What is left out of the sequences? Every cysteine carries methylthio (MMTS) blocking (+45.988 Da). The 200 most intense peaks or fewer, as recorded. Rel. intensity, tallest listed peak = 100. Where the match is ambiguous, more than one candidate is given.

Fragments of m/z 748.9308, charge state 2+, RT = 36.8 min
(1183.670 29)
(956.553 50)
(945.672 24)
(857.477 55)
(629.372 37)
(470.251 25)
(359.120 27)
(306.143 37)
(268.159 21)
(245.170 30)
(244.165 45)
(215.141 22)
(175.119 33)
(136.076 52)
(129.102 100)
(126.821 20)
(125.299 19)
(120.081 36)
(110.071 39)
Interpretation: KGQNIVIDLQVNR (probable)
PTMs: none
Calculated monoisotopic mass: 1495.8471 Da
Intensity explained: 29%
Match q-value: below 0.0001
Protein: LOW QUALITY PROTEIN: apolipophorins-like (LOC103505251, A0A3Q0IJI9)
Taxon: Diaphorina citri
Precursor neutral mass: 1495.847 Da
Residues the ladder does not order: K1-Q3, N4-I5, I7-D8, L9-N12
Annotated peaks:
| m/z | ion |
|---|---|
| 175.119 | y1 |
| 629.372 | y5 |
| 857.477 | y7 |
| 956.553 | y8 |
| 1183.670 | y10 |

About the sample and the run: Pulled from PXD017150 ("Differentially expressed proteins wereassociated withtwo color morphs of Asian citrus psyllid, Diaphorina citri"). Species of origin: Diaphorina citri. The digestion used trypsin. Acquired on Q Exactive.